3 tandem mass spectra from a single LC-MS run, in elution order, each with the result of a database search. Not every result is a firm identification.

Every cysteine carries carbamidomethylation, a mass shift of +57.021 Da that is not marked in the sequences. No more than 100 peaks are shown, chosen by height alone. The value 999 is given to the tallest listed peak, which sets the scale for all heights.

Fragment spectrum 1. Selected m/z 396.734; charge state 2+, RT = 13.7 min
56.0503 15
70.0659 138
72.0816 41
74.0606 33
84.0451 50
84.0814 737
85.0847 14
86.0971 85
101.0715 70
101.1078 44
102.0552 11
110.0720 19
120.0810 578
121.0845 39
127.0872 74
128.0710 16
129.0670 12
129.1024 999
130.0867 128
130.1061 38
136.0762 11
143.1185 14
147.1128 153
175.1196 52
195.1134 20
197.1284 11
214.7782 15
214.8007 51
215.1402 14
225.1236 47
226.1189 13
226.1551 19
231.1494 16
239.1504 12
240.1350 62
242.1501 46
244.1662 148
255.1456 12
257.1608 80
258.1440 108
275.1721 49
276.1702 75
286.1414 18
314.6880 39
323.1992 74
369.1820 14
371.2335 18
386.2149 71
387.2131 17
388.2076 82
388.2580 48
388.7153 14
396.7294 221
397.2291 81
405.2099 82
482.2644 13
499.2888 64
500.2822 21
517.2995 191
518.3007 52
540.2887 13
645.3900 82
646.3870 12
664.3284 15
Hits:
1. (carb)-ITLGAFK	likely
Identified fragments:
- 74.0606: imm. T
- 84.0814: imm. K-NH3
- 85.0847: imm. K-NH3 M+1
- 86.0971: imm. L/I
- 101.0715: internal GA-CO
- 101.1078: imm. K
- 120.0810: imm. F
- 121.0845: imm. F M+1
- 129.0670: internal GA
- 129.1024: a1
- 130.0867: y1-NH3
- 130.1061: a1 M+1
- 147.1128: y1
- 197.1284: internal TL-H2O
- 215.1402: internal TL
- 240.1350: b2-H2O
- 242.1501: internal LGA
- 258.1440: b2
- 276.1702: y2-H2O
- 371.2335: b3
- 405.2099: y4-NH3
- 499.2888: b5

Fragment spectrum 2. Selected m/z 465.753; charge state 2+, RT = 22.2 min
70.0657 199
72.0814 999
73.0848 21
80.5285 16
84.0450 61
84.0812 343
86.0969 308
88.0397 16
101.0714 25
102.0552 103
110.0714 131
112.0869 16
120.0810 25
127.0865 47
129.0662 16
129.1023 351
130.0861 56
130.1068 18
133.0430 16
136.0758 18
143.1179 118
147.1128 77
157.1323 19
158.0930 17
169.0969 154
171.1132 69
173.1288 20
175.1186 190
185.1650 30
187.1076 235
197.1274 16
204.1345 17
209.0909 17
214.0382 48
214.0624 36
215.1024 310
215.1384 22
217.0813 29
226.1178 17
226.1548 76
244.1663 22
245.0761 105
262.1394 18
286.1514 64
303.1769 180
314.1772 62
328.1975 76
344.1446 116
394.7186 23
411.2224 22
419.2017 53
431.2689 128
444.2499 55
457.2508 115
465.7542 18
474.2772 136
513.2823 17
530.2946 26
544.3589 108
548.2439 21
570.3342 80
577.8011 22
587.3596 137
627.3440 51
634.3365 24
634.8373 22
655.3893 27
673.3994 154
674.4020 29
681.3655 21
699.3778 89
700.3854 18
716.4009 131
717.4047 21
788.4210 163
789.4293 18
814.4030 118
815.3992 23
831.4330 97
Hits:
1. VDELK(carb)QR	probable
Modifications: carbamylation on K5
Elemental formula: C38H67N13O14
Calculated monoisotopic mass: 929.4930 Da
Source protein: Superoxide dismutase copper/zinc binding domain-containing protein (DPMN_117744, A0A9D4JL19)
Protein positions: 56-62
Species: Dreissena polymorpha
Identified fragments:
- 72.0814: imm. V
- 73.0848: imm. V M+1
- 84.0450: imm. E-H2O
- 86.0969: imm. L/I
- 88.0397: imm. D
- 101.0714: imm. Q
- 102.0552: imm. E
- 112.0869: imm. R-NH3
- 158.0930: y1-NH3
- 175.1186: y1
- 187.1076: a2
- 215.1024: b2
- 217.0813: internal DE-CO
- 245.0761: internal DE
- 286.1514: y2-NH3
- 303.1769: y2
- 344.1446: b3
- 457.2508: y3-NH3
- 465.7542: parent++
- 474.2772: y3
- 570.3342: y4-NH3
- 587.3596: y4
- 699.3778: y5-NH3
- 700.3854: y5-NH3 M+1
- 716.4009: y5
- 717.4047: y5 M+1
- 814.4030: y6-NH3
- 815.3992: y6-NH3 M+1
- 831.4330: y6

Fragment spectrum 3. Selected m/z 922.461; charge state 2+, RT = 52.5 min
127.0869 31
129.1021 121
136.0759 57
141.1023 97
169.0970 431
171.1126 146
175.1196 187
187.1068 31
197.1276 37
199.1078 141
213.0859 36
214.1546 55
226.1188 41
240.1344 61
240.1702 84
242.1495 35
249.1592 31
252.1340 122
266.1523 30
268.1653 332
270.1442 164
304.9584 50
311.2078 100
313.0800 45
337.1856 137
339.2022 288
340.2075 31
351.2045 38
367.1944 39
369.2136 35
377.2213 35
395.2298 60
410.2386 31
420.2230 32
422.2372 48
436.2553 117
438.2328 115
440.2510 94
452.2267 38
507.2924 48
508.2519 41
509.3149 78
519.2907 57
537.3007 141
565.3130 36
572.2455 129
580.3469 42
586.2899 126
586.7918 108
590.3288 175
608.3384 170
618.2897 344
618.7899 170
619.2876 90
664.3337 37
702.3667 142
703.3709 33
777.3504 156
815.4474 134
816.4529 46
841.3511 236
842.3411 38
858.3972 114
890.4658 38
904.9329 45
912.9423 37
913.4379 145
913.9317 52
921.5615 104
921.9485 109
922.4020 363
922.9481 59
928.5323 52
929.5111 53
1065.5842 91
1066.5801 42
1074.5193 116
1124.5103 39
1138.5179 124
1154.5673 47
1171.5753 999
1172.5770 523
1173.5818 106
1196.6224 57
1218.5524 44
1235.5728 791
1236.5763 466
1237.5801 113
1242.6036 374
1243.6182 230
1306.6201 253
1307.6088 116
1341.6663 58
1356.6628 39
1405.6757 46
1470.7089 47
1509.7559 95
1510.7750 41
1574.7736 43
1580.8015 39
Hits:
1. TPAPAVAPPTVPGDYM(ox)SR picked at isotope +1	confident
Modifications: oxidation on M16
Elemental formula: C81H127N21O26S
Calculated monoisotopic mass: 1841.8982 Da
Source protein: t-SNARE coiled-coil homology domain-containing protein (DPMN_079587, A0A9D3YU16)
Protein positions: 231-248
Species: Dreissena polymorpha
Identified fragments:
- 136.0759: imm. Y
- 171.1126: a2
- 175.1196: y1
- 199.1078: b2
- 240.1344: internal APA
- 242.1495: a3
- 252.1340: b3-H2O
- 268.1653: internal PAV
- 270.1442: b3
- 337.1856: internal PAPA
- 339.2022: a4
- 340.2075: a4 M+1
- 367.1944: b4
- 395.2298: internal PPTV
- 410.2386: a5
- 420.2230: b5-H2O
- 436.2553: internal PAPAV
- 438.2328: b5
- 507.2924: internal PAPAVA
- 508.2519: y4-CH4SO
- 519.2907: b6-H2O
- 537.3007: b6
- 572.2455: y4
- 580.3469: a7
- 586.2899: y11-CH4SO++
- 586.7918: y11-CH4SO++ M+1
- 590.3288: b7-H2O
- 608.3384: b7
- 618.2897: y11++
- 618.7899: y11++ M+1
- 619.2876: y11++ M+2
- 777.3504: y7-CH4SO
- 841.3511: y7
- 912.9423: parent-H2O++
- 913.4379: parent-NH3++
- 913.9317: parent-NH3++ M+1
- 921.9485: parent++
- 1074.5193: y10-CH4SO
- 1138.5179: y10
- 1171.5753: y11-CH4SO
- 1172.5770: y11-CH4SO M+1
- 1173.5818: y11-CH4SO M+2
- 1218.5524: y11-NH3
- 1235.5728: y11
- 1236.5763: y11 M+1
- 1237.5801: y11 M+2
- 1242.6036: y12-CH4SO
- 1306.6201: y12
- 1405.6757: y13
- 1580.8015: y16-CH4SO

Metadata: The biological material was derived from Dreissena polymorpha. Proteins run briefly into SDS-PAGE, excised as a single band, trypsin digested; peptides analysed by LC-MS/MS on a Q Exactive HF. Proteins were digested with trypsin.